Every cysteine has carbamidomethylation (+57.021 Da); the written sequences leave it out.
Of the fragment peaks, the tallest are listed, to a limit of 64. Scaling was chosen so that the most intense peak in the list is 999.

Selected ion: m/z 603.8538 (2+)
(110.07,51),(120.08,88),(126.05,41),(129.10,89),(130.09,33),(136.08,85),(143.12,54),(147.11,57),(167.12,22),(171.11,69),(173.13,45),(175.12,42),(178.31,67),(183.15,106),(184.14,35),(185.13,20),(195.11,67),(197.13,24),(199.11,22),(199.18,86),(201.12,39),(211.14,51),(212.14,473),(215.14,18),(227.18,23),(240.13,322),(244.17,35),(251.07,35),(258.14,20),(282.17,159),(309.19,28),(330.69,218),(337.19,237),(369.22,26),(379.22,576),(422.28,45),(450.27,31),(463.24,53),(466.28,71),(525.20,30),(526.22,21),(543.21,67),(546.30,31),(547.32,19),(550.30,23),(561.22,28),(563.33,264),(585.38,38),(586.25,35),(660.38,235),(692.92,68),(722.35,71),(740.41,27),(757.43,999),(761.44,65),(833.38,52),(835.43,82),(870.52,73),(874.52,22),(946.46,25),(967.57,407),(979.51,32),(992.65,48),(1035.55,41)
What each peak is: 147.11: y1 +K, 244.17: y2 +P, 757.43: y6, 379.22: y6^2, 967.57: y8 +IP, 240.13: b3 +APA, 450.27: b5 +IP, 129.10: y1-H2O, 130.09: y1-NH3, 740.41: y6-NH3, 212.14: a3, 422.28: a5, 171.11: internal-PT-CO, 183.15: internal-IP-CO, 185.13: internal-AI, 199.11: internal-PT, 211.14: internal-IP, 110.07: imm. H, 120.08: imm. F
Top candidate: APAIPTFHKPK (20%); APIAPTFHKPK (10%); something else (70%)
Neutral mass: 1205.693 Da

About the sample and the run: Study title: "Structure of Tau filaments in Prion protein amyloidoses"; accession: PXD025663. The analysed material came from Homo sapiens. Experimental condition: material: frontal cortex; clinical group: Alzheimer disease; extract: sarkosyl-insoluble Tau fraction. Proteins were cut into peptides with trypsin. Peptides were fragmented with HCD and the spectra were recorded on Orbitrap Fusion Lumos.